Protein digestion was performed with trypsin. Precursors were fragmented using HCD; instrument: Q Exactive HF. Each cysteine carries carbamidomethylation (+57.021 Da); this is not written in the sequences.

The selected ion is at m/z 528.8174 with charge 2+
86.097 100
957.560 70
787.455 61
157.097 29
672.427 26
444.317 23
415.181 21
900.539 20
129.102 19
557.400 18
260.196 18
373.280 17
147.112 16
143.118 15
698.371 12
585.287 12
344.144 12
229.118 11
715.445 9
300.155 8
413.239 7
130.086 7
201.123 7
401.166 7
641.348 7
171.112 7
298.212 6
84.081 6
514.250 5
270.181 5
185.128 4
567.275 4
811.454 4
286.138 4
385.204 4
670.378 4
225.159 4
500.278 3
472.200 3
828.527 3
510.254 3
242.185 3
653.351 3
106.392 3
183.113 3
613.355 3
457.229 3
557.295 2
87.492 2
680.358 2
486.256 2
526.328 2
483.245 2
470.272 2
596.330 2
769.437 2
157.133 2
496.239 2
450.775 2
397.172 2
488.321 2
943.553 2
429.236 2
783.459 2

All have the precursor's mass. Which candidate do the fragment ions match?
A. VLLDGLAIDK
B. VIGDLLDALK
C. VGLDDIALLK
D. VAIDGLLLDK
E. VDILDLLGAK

It is C, VGLDDIALLK. The matched b and y ions number 2 for A, 7 for B, 13 for C, 3 for D and 2 for E.

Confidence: 99%
Peak identities: 84.081 is imm. K-NH3 | 86.097 is imm. L/I | 129.102 is a2 | 130.086 is y1-NH3 | 143.118 is internal-GL-CO | 147.112 is y1 | 157.097 is b2 | 157.133 is internal-IA-CO | 171.112 is internal-GL | 185.128 is internal-IA | 242.185 is a3 | 260.196 is y2 | 270.181 is b3 | 286.138 is internal-GLD | 298.212 is internal-IAL | 300.155 is internal-DIA | 344.144 is internal-LDD | 373.280 is y3 | 385.204 is b4 | 401.166 is internal-GLDD | 413.239 is internal-DIAL | 415.181 is internal-DDIA | 444.317 is y4 | 450.775 is y8++ | 457.229 is internal-LDDI | 557.400 is y5 | 672.427 is y6 | 769.437 is y7-H2O | 787.455 is y7 | 900.539 is y8 | 957.560 is y9
Probable co-eluting peptide: IDIGGISLIR, 2+, precursor 528.82. Ions: 229.118 is b2 | 488.321 is y4 | 715.445 is y7 | 828.527 is y8 | 943.553 is y9